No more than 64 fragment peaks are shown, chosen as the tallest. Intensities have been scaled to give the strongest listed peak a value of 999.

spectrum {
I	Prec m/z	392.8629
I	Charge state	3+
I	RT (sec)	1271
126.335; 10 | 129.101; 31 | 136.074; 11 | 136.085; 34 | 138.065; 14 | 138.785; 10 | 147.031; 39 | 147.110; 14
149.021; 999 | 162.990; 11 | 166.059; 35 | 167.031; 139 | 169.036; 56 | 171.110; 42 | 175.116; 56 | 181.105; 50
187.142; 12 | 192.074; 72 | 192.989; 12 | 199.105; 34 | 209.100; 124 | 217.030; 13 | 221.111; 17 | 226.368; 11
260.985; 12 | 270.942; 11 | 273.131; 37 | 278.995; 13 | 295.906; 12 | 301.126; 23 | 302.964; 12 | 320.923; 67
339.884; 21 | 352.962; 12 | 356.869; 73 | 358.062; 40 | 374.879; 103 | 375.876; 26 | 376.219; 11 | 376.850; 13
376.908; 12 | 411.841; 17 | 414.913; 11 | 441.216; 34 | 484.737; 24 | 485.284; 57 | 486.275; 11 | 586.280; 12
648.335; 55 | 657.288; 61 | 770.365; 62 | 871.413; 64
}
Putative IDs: {"AHPTLSEHER": "60%", "AHPTVTEHER": "40%"}
Another sequence also explains some of the peaks.
Observed mass: 1175.567 Da
Fragment ions for the leading candidate: 175.116 -> y1 | 441.216 -> y3 | 221.111 -> y3++ | 657.288 -> y5 | 770.365 -> y6 | 871.413 -> y7 | 484.737 -> y8++ | 209.100 -> b2 | 181.105 -> a2

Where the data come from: Sample conditions: organism: Nicotiana benthamiana. The enzyme used for digestion was trypsin. Precursors were fragmented using HCD; instrument: Orbitrap Exploris 480.